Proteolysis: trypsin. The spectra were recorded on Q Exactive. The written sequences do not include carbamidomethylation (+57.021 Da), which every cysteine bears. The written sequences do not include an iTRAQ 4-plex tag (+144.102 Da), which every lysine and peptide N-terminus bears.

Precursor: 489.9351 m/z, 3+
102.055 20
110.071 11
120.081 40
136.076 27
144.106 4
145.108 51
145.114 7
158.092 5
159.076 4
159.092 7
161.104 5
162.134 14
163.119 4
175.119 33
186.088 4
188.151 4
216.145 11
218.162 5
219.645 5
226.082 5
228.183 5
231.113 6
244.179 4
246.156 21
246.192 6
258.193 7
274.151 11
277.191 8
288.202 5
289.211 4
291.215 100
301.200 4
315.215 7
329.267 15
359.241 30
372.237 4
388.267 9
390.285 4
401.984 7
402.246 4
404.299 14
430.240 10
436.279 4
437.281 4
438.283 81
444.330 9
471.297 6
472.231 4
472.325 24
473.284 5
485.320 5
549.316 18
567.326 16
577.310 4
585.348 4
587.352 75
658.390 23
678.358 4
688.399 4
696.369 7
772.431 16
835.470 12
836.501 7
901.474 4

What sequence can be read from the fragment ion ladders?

Neutral precursor mass: 1466.783 Da, from m/z 489.9351 at charge 3+.

Beginning at water plus a proton (19.018), read the y ions from the C-terminus:
y1 291.215: +272.197 = K(+144.10)
y2 438.283: +147.068 = F
y3 567.326: +129.043 = E
y4 696.369: +129.043 = E
Delta mass, final y ion to intact peptide (MH+): 771.42 = a gap, not read here

The b-ion series, read from the N-terminus, with a start of 1.007 (one proton):
b1 246.156: +245.149 = T with the terminal +144.10
b2 359.241: +113.085 = L/I
b3 472.325: +113.084 = L/I
b4 587.352: +115.027 = D
b5 658.390: +71.038 = A
b6 772.431: +114.041 = N
b7 901.474: +129.043 = E
Whole peptide (MH+, less water) minus the last b ion: 548.31 = a gap, not read here

The matched sequence, TLLDANEEFK, has a theoretical mass of 1466.786 Da. Caveat: nothing in these steps tells L from I.

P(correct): 99%
Annotated peaks:
  291.22 y1
  438.28 y2
  219.65 y2++
  567.33 y3
  696.37 y4
  246.16 b1
  359.24 b2
  472.33 b3
  587.35 b4
  658.39 b5
  772.43 b6
  901.47 b7
  549.32 y3-H2O
  678.36 y4-H2O
  218.16 a1
  444.33 a3
  158.09 internal AN-CO
  186.09 internal AN
  102.06 immonium E
  120.08 immonium F
  145.11 tag ion